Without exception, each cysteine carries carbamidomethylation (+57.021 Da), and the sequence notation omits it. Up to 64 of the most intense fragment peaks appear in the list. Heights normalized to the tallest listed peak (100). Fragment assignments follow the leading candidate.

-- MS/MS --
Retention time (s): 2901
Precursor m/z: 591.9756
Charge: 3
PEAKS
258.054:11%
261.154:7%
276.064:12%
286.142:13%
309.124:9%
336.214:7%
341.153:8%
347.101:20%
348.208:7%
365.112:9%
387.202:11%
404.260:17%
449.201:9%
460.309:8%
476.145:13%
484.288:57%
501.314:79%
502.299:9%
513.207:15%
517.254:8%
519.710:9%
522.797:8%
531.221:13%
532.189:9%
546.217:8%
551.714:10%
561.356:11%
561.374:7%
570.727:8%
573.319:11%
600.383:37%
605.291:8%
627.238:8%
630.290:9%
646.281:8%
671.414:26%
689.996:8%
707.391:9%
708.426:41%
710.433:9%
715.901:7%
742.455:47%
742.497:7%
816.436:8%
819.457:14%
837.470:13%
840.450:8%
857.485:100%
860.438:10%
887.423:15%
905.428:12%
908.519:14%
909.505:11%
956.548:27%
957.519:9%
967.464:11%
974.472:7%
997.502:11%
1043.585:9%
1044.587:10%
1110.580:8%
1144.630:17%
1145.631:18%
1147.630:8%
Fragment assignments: y3 +TKR (404.260), y4 +P (501.314), y5 +V (600.383), y6 +A (671.414), y6^2 (336.214), y7 +A (742.455), y8 +D (857.485), y9 +V (956.548), y10 +S (1043.585), y11 +T (1144.630), b4 (531.221), b5 +V (630.290), y4-NH3 (484.288), y8-NH3 (840.450), b4-H2O (513.207), VDA internal (286.142), WVT internal (387.202), y10 isotope (1044.587), y11 isotope (1145.631)
Top hit: ESQWVTSVDAAVPTKR
Certainty: 99%
Modifications: none | Calculated monoisotopic mass: 1772.9057 Da | Precursor mass error: -0.4 ppm | Matched intensity: 53% | Bonds covered: 10 of 15 | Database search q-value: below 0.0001 | Protein: LOW QUALITY PROTEIN: major histocompatibility complex class I-related gene protein-like (LOC122138852, A0A9R0A8K4) | Location: 425-440
Likely co-fragmented peptide: CDAEFTVTIK (2+, m/z 592.29): b2 (276.064), b3 (347.101), y4 (460.309), b4 (476.145), y6 (708.426), y7 (837.470)

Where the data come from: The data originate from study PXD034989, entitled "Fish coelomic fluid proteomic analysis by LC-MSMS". Enzymatic digestion was performed using trypsin. Spectrometer: timsTOF Pro.